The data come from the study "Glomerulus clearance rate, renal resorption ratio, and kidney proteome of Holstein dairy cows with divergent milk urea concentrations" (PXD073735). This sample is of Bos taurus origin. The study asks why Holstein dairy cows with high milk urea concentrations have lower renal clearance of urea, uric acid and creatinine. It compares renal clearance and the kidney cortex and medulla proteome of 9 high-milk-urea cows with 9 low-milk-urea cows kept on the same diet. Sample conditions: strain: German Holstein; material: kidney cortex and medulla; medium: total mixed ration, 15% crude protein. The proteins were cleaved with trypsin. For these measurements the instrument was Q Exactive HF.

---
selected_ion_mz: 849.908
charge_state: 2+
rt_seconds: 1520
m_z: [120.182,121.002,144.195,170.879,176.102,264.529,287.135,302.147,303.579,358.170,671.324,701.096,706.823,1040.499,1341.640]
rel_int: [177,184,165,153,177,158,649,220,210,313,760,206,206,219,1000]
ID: TGQAPGFSYTDANKNK (60%)
What each peak is:
| m/z | ion |
|---|---|
| 287.135 | b3 |
| 302.147 | int(PGF) |
| 358.170 | b4 |
| 671.324 | y12^2 |
| 1040.499 | y9 |
| 1341.640 | y12 |